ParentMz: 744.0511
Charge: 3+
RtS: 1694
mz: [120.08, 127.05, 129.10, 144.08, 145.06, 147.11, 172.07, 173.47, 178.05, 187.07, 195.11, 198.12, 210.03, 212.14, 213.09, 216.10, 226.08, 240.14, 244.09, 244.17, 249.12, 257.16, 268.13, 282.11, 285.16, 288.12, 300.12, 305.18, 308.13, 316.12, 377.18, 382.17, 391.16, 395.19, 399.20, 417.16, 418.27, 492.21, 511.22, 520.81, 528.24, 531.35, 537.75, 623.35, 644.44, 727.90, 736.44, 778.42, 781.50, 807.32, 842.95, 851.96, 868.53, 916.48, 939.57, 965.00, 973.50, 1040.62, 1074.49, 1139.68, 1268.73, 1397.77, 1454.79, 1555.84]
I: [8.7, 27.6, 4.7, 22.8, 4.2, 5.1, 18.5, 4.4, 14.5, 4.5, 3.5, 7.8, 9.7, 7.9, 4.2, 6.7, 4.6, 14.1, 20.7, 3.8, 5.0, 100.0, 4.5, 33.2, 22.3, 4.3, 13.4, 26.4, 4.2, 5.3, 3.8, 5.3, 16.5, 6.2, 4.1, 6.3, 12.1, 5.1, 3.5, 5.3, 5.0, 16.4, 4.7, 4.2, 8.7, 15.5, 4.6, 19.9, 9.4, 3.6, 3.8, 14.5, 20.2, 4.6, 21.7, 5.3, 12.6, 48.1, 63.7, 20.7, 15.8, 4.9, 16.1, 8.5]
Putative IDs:
1. [Carbamidomethyl]-NINEFTGEEVTASHILIGTK | 70%
2. other | 30%
Assignments:
| m/z | ion |
|---|---|
| 120.08 | immonium F |
| 129.10 | y1-H2O |
| 144.08 | a1 |
| 147.11 | y1 |
| 172.07 | b1 |
| 187.07 | int. GE |
| 216.10 | int. NE-CO |
| 226.08 | int. NE-H2O |
| 244.09 | int. NE |
| 249.12 | int. FT |
| 257.16 | a2 |
| 268.13 | b2-NH3 |
| 285.16 | b2 |
| 288.12 | int. TGE |
| 305.18 | y3 |
| 316.12 | int. GEE |
| 382.17 | b3-NH3 |
| 391.16 | int. NEF |
| 399.20 | b3 |
| 417.16 | int. TGEE |
| 418.27 | y4 |
| 492.21 | int. NEFT |
| 511.22 | b4-NH3 |
| 520.81 | y10²⁺ |
| 528.24 | b4 |
| 531.35 | y5 |
| 644.44 | y6 |
| 727.90 | y14²⁺ |
| 778.42 | y15²⁺ |
| 781.50 | y7 |
| 842.95 | y16-H2O²⁺ |
| 851.96 | y16²⁺ |
| 868.53 | y8 |
| 916.48 | y17²⁺ |
| 939.57 | y9 |
| 965.00 | y18-NH3²⁺ |
| 973.50 | y18²⁺ |
| 1040.62 | y10 |
| 1139.68 | y11 |
| 1268.73 | y12 |
| 1397.77 | y13 |
| 1454.79 | y14 |
| 1555.84 | y15 |

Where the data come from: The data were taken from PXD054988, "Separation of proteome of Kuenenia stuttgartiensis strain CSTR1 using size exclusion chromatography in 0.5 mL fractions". Sample source (organism): Candidatus Kuenenia stuttgartensis. Recorded for this sample: run type: fraction series; strain: CSTR1; material: cell extract; extract: size exclusion fraction F3 (0.5 mL); fraction: F3. Digestion protease: trypsin. Spectra were acquired by HCD fragmentation; the instrument was Orbitrap Fusion.